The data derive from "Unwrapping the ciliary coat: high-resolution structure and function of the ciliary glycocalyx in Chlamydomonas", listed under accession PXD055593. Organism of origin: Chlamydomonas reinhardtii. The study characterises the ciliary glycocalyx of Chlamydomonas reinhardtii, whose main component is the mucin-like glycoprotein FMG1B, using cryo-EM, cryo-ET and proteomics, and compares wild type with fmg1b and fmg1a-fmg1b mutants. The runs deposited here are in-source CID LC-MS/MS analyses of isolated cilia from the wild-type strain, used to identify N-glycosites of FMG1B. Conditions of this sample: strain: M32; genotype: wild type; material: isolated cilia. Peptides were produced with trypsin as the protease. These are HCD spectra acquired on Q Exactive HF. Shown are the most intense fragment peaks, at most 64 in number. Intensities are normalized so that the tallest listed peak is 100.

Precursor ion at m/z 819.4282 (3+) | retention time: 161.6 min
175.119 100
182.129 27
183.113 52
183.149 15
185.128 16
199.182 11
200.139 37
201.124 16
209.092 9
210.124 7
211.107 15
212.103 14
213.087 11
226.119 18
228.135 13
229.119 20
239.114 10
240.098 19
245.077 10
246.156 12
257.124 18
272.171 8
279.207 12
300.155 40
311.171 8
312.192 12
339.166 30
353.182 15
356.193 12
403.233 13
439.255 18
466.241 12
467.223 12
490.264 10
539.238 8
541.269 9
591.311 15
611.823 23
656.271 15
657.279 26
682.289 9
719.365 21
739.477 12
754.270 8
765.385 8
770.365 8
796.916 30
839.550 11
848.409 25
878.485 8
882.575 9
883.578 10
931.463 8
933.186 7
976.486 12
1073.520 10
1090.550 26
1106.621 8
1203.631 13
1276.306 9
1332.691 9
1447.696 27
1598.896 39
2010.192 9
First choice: QVQQLADLIDEINKEQTSLDR (confidence 0.99)
Elemental formula: C103H174N30O39
Calculated monoisotopic mass: 2455.2554 Da
Share of listed intensity explained: 55%
Cleavages seen: 12 of 20
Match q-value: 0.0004
Order not shown by the fragments: Q1-V2, Q4-I9, N13-K14, L19-D20
Assigned peaks:
y1+	175.119
y3+	403.233
y4+	490.264
y5+	591.311
y6+	719.365
y7+	848.409
y9+	1090.550
y10+	1203.631
y11+	1332.691
y12+	1447.696
b2+	228.135
b3+	356.193
y9-NH3+	1073.520
b2-H2O+	210.124
b2-NH3+	211.107
b3-NH3+	339.166
b4-H2O+	466.241
b4-NH3+	467.223
b7-H2O+	765.385
b8-H2O+	878.485
a2+	200.139
internal SL-H2O	183.113
internal LA	185.128
internal SL	201.124
internal DL	229.119
internal DE	245.077
internal QQ	257.124
internal LAD	300.155